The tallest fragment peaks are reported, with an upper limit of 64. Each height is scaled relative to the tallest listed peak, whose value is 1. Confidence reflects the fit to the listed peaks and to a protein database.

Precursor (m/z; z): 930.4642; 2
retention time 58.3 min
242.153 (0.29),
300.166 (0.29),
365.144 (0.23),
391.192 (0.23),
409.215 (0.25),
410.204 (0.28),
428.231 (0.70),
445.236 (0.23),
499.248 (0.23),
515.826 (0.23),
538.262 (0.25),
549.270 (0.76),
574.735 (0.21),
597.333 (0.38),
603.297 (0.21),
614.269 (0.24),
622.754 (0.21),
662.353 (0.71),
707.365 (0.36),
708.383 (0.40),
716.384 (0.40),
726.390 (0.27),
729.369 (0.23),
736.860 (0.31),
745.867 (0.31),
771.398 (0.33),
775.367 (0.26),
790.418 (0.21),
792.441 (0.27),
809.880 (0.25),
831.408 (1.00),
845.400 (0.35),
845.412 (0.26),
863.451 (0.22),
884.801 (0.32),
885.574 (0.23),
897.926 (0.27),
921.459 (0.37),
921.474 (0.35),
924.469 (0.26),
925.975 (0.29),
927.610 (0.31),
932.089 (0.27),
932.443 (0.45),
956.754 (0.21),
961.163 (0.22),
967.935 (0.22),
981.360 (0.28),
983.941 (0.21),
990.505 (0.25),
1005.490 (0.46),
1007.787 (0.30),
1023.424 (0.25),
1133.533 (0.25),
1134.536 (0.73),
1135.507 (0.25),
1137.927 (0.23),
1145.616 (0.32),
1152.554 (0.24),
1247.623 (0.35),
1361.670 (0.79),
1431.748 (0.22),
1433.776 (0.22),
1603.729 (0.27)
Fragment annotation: 365.144 is y3 +CDK, 549.270 is y5 +AL, 662.353 is y6 +I, 1005.490 is y9 +EDV, 1134.536 is y10 +E, 1247.623 is y11 +L, 1361.670 is y13 +GG, 809.880 is y15(2+) +EQ, 845.400 is y16(2+) +A, 242.153 is b3 +GIA, 499.248 is b5 +EQ, 726.390 is b8 +GGL, 736.860 is y14-17(2+), 538.262 is b6-18, 921.459 is precursor-18(2+)
First choice: GIAEQGGLEEDVIALCDK 0.99
PTMs: none
Calculated monoisotopic mass: 1858.8982 Da
Share of listed intensity explained: 31%
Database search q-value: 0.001
Protein: K(+)-insensitive pyrophosphate-energized proton pump (hppA, A0ABY6HLR5)
Taxon: Candidatus Lokiarchaeum
Residues the ladder does not order: G1-I2, E4-Q5, E10-V12, A14-L15, C16-K18

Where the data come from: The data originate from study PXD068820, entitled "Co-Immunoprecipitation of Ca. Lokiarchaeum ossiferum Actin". Biological source: Candidatus Lokiarchaeum ossiferum. Mild formaldehyde crosslinking, detergent lysis, anti-Lokiactin or IgG magnetic-bead IP; on-bead LysC/trypsin digestion, C18 StageTips; nanoLC (Aurora C18, 60 min gradient) on timsTOF HT in DDA-PASEF mode; FragPipe label-free quantification. Recorded for this sample: material: formaldehyde-crosslinked cell lysate; treatment: anti-Lokiactin antibody pull-down; extract: immunoprecipitation, on-bead digest. Protease: trypsin. For these measurements the instrument was timsTOF HT.